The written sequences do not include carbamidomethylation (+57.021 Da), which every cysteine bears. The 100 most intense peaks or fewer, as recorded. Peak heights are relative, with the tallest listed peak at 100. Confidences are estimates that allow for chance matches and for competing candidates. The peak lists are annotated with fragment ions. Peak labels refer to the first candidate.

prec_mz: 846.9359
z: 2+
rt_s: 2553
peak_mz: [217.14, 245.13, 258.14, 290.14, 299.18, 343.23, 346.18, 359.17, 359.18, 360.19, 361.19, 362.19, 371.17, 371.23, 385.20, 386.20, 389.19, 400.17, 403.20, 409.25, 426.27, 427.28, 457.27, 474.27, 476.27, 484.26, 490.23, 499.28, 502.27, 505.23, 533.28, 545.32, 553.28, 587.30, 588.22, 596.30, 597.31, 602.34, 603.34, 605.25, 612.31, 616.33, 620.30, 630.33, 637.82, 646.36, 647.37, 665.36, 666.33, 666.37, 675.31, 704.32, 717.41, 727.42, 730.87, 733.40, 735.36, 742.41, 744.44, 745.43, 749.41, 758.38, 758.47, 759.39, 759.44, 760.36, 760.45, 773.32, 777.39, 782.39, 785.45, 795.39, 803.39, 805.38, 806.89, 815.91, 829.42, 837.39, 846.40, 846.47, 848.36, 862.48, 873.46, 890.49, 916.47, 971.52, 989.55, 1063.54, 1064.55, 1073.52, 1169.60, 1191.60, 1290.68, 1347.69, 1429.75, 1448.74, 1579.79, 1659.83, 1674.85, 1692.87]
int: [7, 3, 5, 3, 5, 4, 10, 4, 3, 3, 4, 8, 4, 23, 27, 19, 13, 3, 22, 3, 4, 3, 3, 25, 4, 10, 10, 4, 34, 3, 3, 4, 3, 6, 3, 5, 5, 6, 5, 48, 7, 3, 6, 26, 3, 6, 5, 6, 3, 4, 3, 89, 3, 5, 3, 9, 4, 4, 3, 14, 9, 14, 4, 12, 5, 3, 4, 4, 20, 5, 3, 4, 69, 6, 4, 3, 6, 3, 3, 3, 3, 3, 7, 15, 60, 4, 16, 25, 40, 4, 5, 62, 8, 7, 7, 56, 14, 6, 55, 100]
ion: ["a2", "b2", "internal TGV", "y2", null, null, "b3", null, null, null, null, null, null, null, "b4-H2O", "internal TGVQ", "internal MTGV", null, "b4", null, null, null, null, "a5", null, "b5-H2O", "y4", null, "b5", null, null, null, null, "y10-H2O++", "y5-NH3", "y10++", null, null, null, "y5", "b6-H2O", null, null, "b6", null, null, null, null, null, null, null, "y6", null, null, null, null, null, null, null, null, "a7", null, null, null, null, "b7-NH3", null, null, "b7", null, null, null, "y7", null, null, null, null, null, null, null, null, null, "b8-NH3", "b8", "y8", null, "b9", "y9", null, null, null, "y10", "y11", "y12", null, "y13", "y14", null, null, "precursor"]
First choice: LMTGVQFLVVDEADR
Match probability: 99%
Modifications: none | Formula: C74H121N19O24S | Mass error: +1.2 ppm | Share of listed intensity explained: 68% | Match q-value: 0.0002 | Source protein: DEAD-box ATP-dependent RNA helicase RhpA (rhlB, A0A0H3C8I9) | Protein positions: 144-158 | Neutral mass: 1691.857 Da | Cleavage: one end was not made by the enzyme

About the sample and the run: Biological source: Caulobacter vibrioides NA1000. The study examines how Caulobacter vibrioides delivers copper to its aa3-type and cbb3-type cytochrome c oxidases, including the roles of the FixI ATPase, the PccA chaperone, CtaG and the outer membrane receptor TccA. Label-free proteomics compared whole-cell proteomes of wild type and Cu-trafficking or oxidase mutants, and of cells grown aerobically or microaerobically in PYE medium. The sample: strain: NA1000; material: whole cells. The sample was digested using trypsin. Instrument used: timsTOF Pro.